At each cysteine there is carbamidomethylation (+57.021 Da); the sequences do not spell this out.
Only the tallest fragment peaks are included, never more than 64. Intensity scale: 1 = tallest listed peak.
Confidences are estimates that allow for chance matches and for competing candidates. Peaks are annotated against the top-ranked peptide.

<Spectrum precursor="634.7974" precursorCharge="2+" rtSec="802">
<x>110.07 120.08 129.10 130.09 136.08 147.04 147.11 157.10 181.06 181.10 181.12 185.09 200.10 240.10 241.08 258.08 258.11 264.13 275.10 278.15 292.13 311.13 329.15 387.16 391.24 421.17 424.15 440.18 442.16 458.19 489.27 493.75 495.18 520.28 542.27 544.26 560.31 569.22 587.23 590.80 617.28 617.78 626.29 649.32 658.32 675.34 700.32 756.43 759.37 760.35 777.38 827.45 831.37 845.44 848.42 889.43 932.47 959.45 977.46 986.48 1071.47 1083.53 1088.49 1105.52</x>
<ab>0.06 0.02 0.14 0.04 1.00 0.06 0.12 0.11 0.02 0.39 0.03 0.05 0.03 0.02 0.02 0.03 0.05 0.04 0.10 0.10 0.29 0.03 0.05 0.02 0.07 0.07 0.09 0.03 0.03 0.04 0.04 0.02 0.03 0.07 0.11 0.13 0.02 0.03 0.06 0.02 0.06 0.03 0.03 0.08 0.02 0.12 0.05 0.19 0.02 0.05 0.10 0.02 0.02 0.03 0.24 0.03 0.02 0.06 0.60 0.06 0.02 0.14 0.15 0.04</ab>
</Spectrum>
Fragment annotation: {"129.10": "y1-H2O", "130.09": "y1-NH3", "136.08": "immonium Y", "147.11": "y1", "200.10": "AQ internal", "240.10": "QE-H2O internal", "258.11": "QE internal", "264.13": "a2", "275.10": "b2-NH3", "278.15": "y2", "292.13": "b2", "311.13": "QEA-H2O internal", "329.15": "QEA internal", "391.24": "y3", "421.17": "b3", "458.19": "EAQE internal", "520.28": "y4", "544.26": "y9-H2O++", "626.29": "precursor-NH3++", "649.32": "y5", "759.37": "y6-H2O", "760.35": "y6-NH3", "777.38": "y6", "848.42": "y7", "959.45": "y8-H2O", "977.46": "y8", "1088.49": "y9-NH3", "1105.52": "y9"}
Match: YQEAQEEIMK
Match confidence: confident
Next best: nothing close
Modifications: none; Formula: C54H85N13O20S; Calculated mass: 1267.5755 Da; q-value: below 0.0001; From protein: Ankycorbin (RAI14, Q9P0K7); Taxon: Homo sapiens; Observed mass: 1267.580 Da; Residues whose order the peaks leave open: none

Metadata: organism=Homo sapiens. Sample conditions: material: cell lysate affinity pull-down. The proteins were cleaved with trypsin. Acquisition details: instrument Q Exactive Plus, fragmentation HCD.